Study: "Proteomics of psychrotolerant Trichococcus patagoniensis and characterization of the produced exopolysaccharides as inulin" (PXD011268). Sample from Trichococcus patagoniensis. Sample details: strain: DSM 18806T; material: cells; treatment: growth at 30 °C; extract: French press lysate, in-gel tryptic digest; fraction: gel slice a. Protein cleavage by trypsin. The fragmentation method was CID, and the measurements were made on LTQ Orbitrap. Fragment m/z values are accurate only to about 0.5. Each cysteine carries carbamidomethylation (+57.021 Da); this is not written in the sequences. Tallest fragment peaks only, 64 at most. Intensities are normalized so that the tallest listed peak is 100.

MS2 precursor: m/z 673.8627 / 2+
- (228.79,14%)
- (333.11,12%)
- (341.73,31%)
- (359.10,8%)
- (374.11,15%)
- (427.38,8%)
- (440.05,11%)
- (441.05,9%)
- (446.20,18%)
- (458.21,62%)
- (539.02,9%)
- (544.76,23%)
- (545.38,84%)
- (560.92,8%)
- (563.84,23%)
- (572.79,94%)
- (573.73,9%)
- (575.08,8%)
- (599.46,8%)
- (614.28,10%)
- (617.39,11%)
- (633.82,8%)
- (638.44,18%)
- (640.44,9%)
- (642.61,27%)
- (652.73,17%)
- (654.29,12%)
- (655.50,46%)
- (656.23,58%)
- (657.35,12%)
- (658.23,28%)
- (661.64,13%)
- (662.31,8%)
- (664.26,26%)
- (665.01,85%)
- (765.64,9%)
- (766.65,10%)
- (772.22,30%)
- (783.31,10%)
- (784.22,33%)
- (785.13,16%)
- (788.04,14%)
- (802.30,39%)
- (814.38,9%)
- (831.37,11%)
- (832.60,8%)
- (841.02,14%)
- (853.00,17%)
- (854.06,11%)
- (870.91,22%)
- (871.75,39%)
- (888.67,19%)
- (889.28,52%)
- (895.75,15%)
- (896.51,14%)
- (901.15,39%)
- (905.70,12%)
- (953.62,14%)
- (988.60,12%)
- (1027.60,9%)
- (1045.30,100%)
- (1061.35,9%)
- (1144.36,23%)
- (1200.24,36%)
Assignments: y10 1045.30, y11^2 572.79, p-H2O^2 665.01, y5 545.38, y4 458.21, b9 889.28, b8 802.30, y8 901.15, b12 1200.24, b8-H2O 784.22, y7 772.22, y6 658.23, y11 1144.36, b5 446.20, b8-H2O 13C 785.13, y9 988.60, y4-H2O 440.05, b6 575.08, b4 359.10
Shortlist: {"TTVGSENISPTIK": "near certain, 99%"}
Modifications: none | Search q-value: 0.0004 | Source protein: Penicillin-binding protein (C8U37_109114, A0A2T5IKJ1) | Precursor neutral mass: 1345.711 Da